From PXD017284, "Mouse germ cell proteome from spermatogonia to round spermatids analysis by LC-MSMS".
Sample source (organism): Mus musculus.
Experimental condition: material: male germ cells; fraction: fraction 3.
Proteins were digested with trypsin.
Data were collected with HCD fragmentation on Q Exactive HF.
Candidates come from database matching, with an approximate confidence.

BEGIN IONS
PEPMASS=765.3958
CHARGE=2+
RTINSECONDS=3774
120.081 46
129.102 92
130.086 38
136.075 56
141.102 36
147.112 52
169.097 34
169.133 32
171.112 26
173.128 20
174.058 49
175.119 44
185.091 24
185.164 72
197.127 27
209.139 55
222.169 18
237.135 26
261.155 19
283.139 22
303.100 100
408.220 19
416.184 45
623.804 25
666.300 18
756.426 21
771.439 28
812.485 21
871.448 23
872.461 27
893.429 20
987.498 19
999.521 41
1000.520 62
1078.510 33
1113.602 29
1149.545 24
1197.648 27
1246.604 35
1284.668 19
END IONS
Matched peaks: 147.112 is y1+ | 261.155 is y2+ | 408.220 is y3+ | 666.300 is y5+ | 893.429 is y7+ | 1078.510 is y9+ | 1149.545 is y10+ | 1246.604 is y11+ | 623.804 is y11++ | 171.112 is b2+ | 129.102 is y1-H2O+ | 130.086 is y1-NH3+ | 283.139 is internal PAN | 120.081 is immonium F
Assignment: IGLPANANLEEFNK
Chance of being right: 0.99
Lower-ranked matches: none in contention
Precursor mass error: -7.5 ppm | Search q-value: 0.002 | Organism: Mus musculus | Neutral mass: 1528.777 Da | Cleavage: one end was not made by the enzyme | Residues whose order the peaks leave open: I1-G2, N6-A7, N8-L9